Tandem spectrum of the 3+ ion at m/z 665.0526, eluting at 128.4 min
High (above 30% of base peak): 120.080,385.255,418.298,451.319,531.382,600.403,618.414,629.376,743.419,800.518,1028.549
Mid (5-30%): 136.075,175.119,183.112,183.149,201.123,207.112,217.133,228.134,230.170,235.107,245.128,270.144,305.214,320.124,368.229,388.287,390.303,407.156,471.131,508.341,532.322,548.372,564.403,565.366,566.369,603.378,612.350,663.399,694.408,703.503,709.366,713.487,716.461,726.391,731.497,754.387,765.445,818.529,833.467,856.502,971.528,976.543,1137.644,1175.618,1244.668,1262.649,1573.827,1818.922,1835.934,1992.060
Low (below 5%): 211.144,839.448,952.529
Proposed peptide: (tmtpro)-LISISFGDLNPFPLR - very strong, 99%
PTMs: a TMTpro tag on the N-terminus; Chemical formula: C88[13C]7H150N20[15N]2O24; Theoretical neutral mass: 1992.1369 Da; Precursor error: -0.5 ppm; Backbone bonds with an ion: 13 of 14; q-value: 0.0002; Organism: Mus musculus; Measured neutral mass: 1992.136 Da
Fragment ions:
175.119,y1
385.255,y3
532.322,y4
629.376,y5
743.419,y6
856.502,y7
971.528,y8
1028.549,y9
1175.618,y10
1262.649,y11
418.298,b1
531.382,b2
618.414,b3
731.497,b4
818.529,b5
1137.644,b8
368.229,y3-NH3
612.350,y5-NH3
726.391,y6-NH3
600.403,b3-H2O
713.487,b4-H2O
800.518,b5-H2O
390.303,a1
703.503,a4
183.112,internal IS-H2O
183.149,internal PL-CO
201.123,internal IS
207.112,internal SF-CO
211.144,internal PL
217.133,internal PF-CO
228.134,internal LN
235.107,internal SF
245.128,internal PF
320.124,internal FGD
407.156,internal SFGD
120.080,F immonium
305.214,intact tag

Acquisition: Sample source (organism): Mus musculus. Recorded for this sample: material: chondrocytes; extract: total protein (unenriched); fraction: 03. Proteins were digested with trypsin. Mass spectrometer: Orbitrap Fusion Lumos.